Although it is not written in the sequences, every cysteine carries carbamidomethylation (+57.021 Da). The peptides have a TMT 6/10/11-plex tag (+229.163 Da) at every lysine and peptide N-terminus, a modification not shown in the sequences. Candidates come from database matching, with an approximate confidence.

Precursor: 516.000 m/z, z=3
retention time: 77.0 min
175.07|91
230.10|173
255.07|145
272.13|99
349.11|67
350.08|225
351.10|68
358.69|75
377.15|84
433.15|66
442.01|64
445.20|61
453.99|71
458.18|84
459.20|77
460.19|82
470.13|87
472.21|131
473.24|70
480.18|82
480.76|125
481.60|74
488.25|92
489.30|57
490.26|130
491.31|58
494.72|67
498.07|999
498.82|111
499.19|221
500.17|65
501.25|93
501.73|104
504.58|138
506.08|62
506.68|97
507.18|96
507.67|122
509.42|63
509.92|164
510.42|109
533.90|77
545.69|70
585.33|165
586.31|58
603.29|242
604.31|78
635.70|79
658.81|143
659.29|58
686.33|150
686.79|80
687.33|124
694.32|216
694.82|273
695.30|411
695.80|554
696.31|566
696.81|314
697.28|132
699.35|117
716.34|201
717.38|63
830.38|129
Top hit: FLILNPSKR
Reliability: 0.99
Runners-up: n/a
Molecular formula: C67[13C]8H126N16[15N]2O16
Monoisotopic mass: 1544.9808 Da
Explained intensity: 22%
Precursor neutral mass: 1544.978 Da
Peak identities: 603.29: b3+, 716.34: y4+ or b4+, 585.33: b3-H2O+ or y8++, 509.92: prec-H2O+++, 686.33: b8++, 472.21: y6++ or b2-H2O+, 490.26: b2+, 830.38: y5+ or b5+, 507.67: b7++, 699.35: y4-NH3+, 498.82: b7-H2O++, 175.07: y1+, 377.15: b1+, 604.31: b3+ isotope, 349.11: a1+, 491.31: b2+ isotope

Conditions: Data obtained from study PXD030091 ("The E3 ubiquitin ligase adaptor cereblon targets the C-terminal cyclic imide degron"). Species in the dataset: Homo sapiens and Bos taurus. The study maps C-terminal cyclic imide post-translational modifications in proteins and tests whether the E3 ligase adaptor cereblon recognises them as degrons. Proteomes of tissues (red blood cells, bovine lens) and human cell lines were profiled by TMT-labelled quantitative proteomics to see how cereblon regulates these modifications globally. Conditions of this sample: strain: MM.1S; material: cells. The peptides result from digestion with trypsin. The mass spectrometer used was Orbitrap Fusion Lumos, with CID as the fragmentation method. The fragment scans are low resolution (about ±0.5 m/z).